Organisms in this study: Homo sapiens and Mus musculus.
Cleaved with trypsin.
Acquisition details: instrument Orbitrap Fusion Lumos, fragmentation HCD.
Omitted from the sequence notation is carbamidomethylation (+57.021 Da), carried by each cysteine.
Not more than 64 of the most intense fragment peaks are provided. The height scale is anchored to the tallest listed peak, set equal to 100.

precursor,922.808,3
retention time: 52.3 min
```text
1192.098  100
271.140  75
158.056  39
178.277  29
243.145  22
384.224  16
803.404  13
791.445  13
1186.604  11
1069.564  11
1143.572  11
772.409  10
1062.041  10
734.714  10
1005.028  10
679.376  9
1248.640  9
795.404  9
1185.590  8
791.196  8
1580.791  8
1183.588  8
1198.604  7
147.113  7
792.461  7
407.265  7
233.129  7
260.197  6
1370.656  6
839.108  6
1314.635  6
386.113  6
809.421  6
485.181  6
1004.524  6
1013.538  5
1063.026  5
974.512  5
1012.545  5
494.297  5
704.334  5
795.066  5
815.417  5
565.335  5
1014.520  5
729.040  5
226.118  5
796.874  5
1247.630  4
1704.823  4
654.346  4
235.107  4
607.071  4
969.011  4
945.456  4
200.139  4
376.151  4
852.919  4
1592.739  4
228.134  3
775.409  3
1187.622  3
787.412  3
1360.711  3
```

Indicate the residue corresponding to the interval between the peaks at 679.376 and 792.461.
For a gap of 113.085, the match is leucine or isoleucine (L/I), with residue mass 113.084.

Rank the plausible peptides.
1. [+43.0058]-NILPYDATRVPLGDEGGYINASFIK: very likely, 90%

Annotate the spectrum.
147.11 [y1], 260.20 [y2], 407.27 [y3], 494.30 [y4], 565.34 [y5], 679.38 [y6], 792.46 [y7], 1012.55 [y9], 1069.56 [y10], 1198.60 [y11], 1370.66 [y13], 1580.79 [y15], 969.01 [y18^2], 1004.52 [y19^2], 1062.04 [y20^2], 1143.57 [y21^2], 1192.10 [y22^2], 795.07 [y22^3], 1248.64 [y23^2], 158.06 [b1], 271.14 [b2], 384.22 [b3], 1183.59 [y22-17^2], 243.15 [a2], 200.14 [internal IN-28], 228.13 [internal IN], 235.11 [internal SF], 376.15 [internal PYD], 704.33 [internal PYDATR], 795.40 [y22^3 13C], 1005.03 [y19^2 13C]